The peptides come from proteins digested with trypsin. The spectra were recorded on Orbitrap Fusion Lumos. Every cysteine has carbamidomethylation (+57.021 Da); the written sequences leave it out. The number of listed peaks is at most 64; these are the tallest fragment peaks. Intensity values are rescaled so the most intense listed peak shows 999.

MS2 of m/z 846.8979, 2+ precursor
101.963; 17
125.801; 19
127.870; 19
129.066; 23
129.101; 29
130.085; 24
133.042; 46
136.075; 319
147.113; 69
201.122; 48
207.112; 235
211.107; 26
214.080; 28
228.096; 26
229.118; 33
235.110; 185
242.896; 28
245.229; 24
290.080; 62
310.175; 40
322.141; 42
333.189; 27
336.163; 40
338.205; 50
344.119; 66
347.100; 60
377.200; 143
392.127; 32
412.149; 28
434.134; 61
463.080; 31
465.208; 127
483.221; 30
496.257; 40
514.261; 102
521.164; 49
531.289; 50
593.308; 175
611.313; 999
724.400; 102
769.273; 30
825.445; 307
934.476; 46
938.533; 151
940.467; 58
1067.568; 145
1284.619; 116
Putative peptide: YASSGCEITLPHTEK
Estimated confidence: very strong
Modifications: only the fixed ones
Chemical formula: C72H113N19O26S
Monoisotopic mass: 1691.7825 Da
Error: -0.7 ppm
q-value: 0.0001
Observed mass: 1691.781 Da
Explained peaks: 129.10 y1-H2O; 130.09 y1-NH3; 133.04 imm. C(cam); 136.08 imm. Y; 147.11 y1; 207.11 a2; 235.11 b2; 290.08 internal CE; 322.14 b3; 336.16 internal PHT; 347.10 internal GCE; 377.20 y3; 434.13 internal SGCE; 465.21 internal PHTE; 496.26 y4-H2O; 514.26 y4; 593.31 y5-H2O; 611.31 y5; 724.40 y6; 825.45 y7; 938.53 y8; 1067.57 y9; 1284.62 y11